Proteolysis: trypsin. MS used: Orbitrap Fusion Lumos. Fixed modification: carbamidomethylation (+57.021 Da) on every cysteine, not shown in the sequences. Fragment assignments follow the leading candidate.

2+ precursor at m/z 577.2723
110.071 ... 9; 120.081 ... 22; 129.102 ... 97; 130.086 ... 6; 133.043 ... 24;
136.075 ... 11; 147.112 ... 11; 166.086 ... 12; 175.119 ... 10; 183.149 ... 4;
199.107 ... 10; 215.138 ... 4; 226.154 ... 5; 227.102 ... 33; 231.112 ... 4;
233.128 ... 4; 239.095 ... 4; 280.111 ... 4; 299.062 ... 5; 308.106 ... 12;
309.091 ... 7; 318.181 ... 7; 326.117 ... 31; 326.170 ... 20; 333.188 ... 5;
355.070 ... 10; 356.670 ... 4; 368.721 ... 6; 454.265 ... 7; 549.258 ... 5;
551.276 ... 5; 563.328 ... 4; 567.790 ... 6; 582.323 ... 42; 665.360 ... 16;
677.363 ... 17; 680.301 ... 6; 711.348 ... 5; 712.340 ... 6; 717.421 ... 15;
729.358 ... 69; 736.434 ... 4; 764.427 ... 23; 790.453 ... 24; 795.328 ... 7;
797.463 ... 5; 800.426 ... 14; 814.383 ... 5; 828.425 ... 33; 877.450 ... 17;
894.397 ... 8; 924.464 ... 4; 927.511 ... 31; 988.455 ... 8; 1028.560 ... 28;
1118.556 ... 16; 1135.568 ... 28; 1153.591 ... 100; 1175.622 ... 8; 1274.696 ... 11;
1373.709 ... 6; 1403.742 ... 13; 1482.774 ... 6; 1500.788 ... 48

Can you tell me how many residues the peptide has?
9 residues in total.

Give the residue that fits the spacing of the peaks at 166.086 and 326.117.
Taking the difference yields 160.031, in agreement with cysteine (C) with carbamidomethylation, residue mass 160.031.

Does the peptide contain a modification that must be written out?
Yes. Modification(s): oxidation on M6.

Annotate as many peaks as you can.
120.081 immonium F | 133.043 immonium C(cam) | 166.086 y1 | 226.154 b2 | 308.106 y2-H2O | 326.117 y2 | 326.170 int PEV | 356.670 b6-NH3++ | 454.265 b4 | 582.323 b5 | 665.360 b6-CH4SO | 711.348 b6-H2O | 729.358 b6 | 764.427 b7-CH4SO | 800.426 a7 | 828.425 b7 | 924.464 b8-CH4SO | 988.455 b8

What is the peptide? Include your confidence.
KPEVQM[Oxidation]VCF 0.99

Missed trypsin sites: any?
No missed cleavages.

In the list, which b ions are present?
b2, b4, b5, b6, b7 and b8.

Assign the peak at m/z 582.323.
The ion observed at m/z 582.323 is b5. It represents the first 5 residues (KPEVQ), charge 1+.

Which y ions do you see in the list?
y1 and y2.